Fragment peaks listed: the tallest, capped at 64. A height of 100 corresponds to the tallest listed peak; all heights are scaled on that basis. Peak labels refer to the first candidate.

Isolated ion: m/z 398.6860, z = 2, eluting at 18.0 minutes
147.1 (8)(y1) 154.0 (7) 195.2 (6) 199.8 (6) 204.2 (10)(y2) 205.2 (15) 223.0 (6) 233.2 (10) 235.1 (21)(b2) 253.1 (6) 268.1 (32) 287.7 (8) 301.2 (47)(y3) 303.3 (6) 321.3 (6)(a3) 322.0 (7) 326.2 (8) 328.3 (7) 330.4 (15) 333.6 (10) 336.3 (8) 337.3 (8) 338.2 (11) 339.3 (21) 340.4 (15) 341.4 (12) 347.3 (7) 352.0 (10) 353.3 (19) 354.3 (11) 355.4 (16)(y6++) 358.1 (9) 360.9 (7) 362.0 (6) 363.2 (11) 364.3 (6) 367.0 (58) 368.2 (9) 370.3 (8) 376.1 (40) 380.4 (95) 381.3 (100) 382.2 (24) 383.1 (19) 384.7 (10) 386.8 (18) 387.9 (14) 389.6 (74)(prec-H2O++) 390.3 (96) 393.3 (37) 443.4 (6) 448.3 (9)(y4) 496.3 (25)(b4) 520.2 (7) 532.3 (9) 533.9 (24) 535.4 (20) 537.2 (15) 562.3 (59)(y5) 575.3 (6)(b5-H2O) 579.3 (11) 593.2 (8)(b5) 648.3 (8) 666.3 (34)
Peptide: SM(ox)NFPGK
Probability correct: 99%
Next best: none close
Calculated mass: 795.3585 Da
Matched intensity: 23%
Backbone bonds with an ion: 6 of 6
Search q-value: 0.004
Source protein: Pyruvate kinase (SAMN02745229_03024, A0A1M6ASV9)
Measured neutral mass: 795.357 Da

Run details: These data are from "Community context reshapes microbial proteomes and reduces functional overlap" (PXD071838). Enzyme used for proteolysis: trypsin. The spectra were recorded with CID fragmentation. Fragment m/z values are accurate only to about 0.5.